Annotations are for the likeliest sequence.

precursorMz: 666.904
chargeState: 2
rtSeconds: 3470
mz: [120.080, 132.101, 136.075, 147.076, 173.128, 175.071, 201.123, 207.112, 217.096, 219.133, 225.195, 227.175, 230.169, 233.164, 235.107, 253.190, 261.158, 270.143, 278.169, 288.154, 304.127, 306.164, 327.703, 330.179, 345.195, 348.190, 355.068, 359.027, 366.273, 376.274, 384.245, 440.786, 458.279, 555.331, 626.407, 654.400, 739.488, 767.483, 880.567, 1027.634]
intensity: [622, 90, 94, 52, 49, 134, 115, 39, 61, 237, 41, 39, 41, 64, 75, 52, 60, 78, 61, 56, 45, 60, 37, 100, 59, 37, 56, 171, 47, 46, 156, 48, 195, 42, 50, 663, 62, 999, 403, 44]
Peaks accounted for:
120.08 → imm. F
132.10 → y(1)
147.08 → internal SS-CO
175.07 → internal SS
201.12 → y(2)-H2O
207.11 → internal FS-CO
217.10 → internal FS-H2O
219.13 → y(2)
227.18 → internal IL
230.17 → tag ion
233.16 → internal LF-CO
235.11 → internal FS
261.16 → internal LF
288.15 → y(3)-H2O
306.16 → y(3)
330.18 → internal LFS-H2O
345.20 → b(1)
348.19 → internal LFS
458.28 → b(2)
555.33 → b(3)
626.41 → a(4)
654.40 → b(4)
739.49 → a(5)
767.48 → b(5)
880.57 → b(6)
1027.63 → b(7)
Assignment: [+229.1629]-DLPVILFSSL, probability 99%
Mods: a TMT 6/10/11-plex tag on the N-terminus | Molecular formula: C61[13C]4H106N11[15N]O17 | Calculated monoisotopic mass: 1331.7903 Da | Intensity explained: 82% | Bond coverage: 9 of 9 | Observed mass: 1331.793 Da | Cleavage: one end was not made by the enzyme | Stretches of unproven order: none

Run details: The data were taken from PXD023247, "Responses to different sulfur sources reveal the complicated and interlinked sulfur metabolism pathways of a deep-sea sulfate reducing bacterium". Sampled organism(s): Oceanidesulfovibrio marinus. Experimental condition: run type: fraction series; strain: CS1; material: cells. Cleaved with trypsin. These are HCD spectra acquired on Q Exactive Plus.